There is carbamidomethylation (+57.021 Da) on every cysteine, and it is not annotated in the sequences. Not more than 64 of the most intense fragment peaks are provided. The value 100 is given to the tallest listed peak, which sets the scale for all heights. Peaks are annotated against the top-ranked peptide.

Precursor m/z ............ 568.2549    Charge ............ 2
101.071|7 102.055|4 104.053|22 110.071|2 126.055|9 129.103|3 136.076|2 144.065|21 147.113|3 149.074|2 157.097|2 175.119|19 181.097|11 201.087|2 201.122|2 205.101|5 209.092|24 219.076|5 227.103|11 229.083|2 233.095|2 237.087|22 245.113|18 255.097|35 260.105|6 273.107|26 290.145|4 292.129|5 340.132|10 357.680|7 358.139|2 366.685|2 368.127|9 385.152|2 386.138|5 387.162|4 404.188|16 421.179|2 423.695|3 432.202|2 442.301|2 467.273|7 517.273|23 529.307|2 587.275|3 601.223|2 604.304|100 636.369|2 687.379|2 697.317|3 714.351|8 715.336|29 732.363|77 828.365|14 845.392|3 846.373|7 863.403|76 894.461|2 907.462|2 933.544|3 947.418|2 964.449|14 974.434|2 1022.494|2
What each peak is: 101.071 [immonium Q], 102.055 [immonium E], 104.053 [immonium M], 144.065 [a1], 175.119 [y1], 201.122 [int. SL], 205.101 [int. TM-CO], 233.095 [int. TM], 245.113 [a2], 255.097 [b2-H2O], 260.105 [int. MQ], 273.107 [b2], 290.145 [y2], 357.680 [y6-H2O^2], 366.685 [y6^2], 386.138 [b3-H2O], 387.162 [y3-NH3], 404.188 [y3], 423.695 [y7-NH3^2], 432.202 [y7^2], 517.273 [y4], 587.275 [y5-NH3], 601.223 [b5-H2O], 604.304 [y5], 714.351 [y6-H2O], 715.336 [y6-NH3], 732.363 [y6], 845.392 [y7-H2O], 846.373 [b7], 863.403 [y7], 947.418 [y8-NH3], 964.449 [y8]
Suggested sequence: (ac)-ETMQSLNDR
Est. probability: 99%
Alternatives: none found
Formula: C44H74N14O19S
Theoretical neutral mass: 1134.4975 Da
Precursor error: -2.0 ppm
Share of listed intensity explained: 76%
Precursor neutral mass: 1134.495 Da
Stretches of unproven order: none

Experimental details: The specimen is from Homo sapiens. Peptides were generated by digestion with trypsin. Fragmentation technique: HCD.